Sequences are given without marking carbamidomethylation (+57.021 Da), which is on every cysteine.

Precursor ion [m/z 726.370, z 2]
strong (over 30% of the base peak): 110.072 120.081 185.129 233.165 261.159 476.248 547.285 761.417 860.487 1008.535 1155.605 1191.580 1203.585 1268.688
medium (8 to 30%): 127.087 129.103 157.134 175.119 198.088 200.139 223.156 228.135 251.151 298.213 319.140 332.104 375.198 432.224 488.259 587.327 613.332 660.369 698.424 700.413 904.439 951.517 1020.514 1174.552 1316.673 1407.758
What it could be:
1. IFGNCVTIATNNK	99%
Molecular formula: C62H102N18O20S
Matched intensity: 55%
Backbone bonds with an ion: 9 of 12
Source protein: Ribosomal RNA large subunit methyltransferase G (rlmG, A0AB37VDC0)
Position in protein: 353-365
Organism: Enterobacter cloacae
Measured neutral mass: 1450.725 Da
Residues whose order the peaks leave open: I1-F2, G3-N4, N12-K13
Explained peaks: F immonium 120.081, y1-H2O 129.103, internal IA-CO 157.134, internal IA 185.129, a2 233.165, b2 261.159, internal FGN 319.140, internal GNC 332.104, y3 375.198, b4 432.224, y4 476.248, y5 547.285, y6 660.369, y7 761.417, y8 860.487, y9 1020.514, b11-NH3 1174.552, b11 1191.580

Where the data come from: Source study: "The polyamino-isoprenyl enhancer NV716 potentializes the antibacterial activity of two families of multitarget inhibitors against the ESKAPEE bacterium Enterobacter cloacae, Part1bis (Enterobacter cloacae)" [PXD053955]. The sample was sourced from Enterobacter cloacae. Experimental condition: strain: ATCC 23355; material: cell lysate; extract: streptavidin enrichment of click-labelled proteins. Protease for the digest: trypsin. Measured on Q Exactive Plus. Fragment m/z values are singly charged equivalents where a charge could be assigned, and as recorded otherwise.